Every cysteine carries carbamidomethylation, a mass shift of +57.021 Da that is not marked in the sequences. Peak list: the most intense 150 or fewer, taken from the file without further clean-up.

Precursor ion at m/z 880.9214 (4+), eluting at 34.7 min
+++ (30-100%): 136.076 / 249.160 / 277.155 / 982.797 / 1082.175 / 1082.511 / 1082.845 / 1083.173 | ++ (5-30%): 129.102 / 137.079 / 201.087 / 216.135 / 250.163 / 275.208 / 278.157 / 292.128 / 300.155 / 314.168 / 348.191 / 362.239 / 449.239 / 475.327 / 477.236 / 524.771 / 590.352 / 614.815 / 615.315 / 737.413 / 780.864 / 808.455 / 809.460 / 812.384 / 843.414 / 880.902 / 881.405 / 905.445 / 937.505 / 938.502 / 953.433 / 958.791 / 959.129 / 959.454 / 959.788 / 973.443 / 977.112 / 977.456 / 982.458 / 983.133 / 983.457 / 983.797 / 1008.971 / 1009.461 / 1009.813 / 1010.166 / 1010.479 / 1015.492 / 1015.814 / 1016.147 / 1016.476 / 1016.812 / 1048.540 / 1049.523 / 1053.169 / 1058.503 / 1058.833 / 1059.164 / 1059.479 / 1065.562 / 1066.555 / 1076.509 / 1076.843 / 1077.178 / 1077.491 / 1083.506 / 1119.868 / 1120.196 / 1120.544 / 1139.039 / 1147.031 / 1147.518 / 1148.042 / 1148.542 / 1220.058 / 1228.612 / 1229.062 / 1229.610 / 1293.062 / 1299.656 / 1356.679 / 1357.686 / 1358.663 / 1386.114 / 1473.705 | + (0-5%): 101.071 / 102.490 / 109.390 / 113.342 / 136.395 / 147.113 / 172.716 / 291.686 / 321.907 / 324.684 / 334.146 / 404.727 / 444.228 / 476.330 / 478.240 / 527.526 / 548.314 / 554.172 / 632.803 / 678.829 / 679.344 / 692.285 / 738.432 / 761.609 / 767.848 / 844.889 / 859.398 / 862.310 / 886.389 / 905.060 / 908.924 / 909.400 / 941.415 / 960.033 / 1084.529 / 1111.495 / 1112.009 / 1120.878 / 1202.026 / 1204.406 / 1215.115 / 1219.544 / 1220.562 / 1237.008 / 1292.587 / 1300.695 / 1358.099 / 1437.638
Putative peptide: YLAEVACGDDRKQTIDNSQGAYQEAFDISKK, 99%
PTMs: only the fixed ones
Molecular formula: C150H234N42O54S
Calculated monoisotopic mass: 3519.6576 Da
Precursor error: -0.3 ppm
Bonds covered: 20 of 30
Measured neutral mass: 3519.656 Da
Ions assigned:
immonium Q: 101.071
y1-H2O+: 129.102
immonium Y: 136.076
immonium Y isotope: 137.079
y1+: 147.113
int(AE): 201.087
int(SK): 216.135
a2+: 249.160
a2+ isotope: 250.163
y2+: 275.208
b2+: 277.155
b2+ isotope: 278.157
int(YQ): 292.128
int(AEV): 300.155
b3+: 348.191
y3+: 362.239
y7++: 404.727
a4+: 449.239
y4+: 475.327
y4+ isotope: 476.330
b4+: 477.236
b4+ isotope: 478.240
y9-NH3++: 524.771
y5+: 590.352
y10++: 614.815
y10++ isotope: 615.315
y6+: 737.413
y7+: 808.455
y7+ isotope: 809.460
y15++: 843.414
b24+++: 905.060
y24+++: 905.445
y8+: 937.505
y8+ isotope: 938.502
y25+++: 958.791
y25+++ isotope: 959.129
y26+++: 982.458
y26+++ isotope: 982.797
y26+++ 2nd isotope: 983.133
y27+++: 1015.492
y9-NH3+: 1048.540
y28+++: 1058.503
y28+++ isotope: 1058.833
y28+++ 2nd isotope: 1059.164
y9+: 1065.562
y29+++: 1082.175
y29+++ isotope: 1082.511
y29+++ 2nd isotope: 1082.845
y29+++ 3rd isotope: 1083.173
b20++: 1111.495
y30+++: 1119.868
y30+++ isotope: 1120.196
b21++: 1147.031
b22-H2O++: 1219.544
y10+: 1228.612
y10+ isotope: 1229.610
b23++: 1292.587
y11+: 1299.656
y12+: 1356.679
y12+ isotope: 1357.686

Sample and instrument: The origin of the sample is Homo sapiens. Enzyme used for proteolysis: trypsin. Precursor fragmentation: HCD.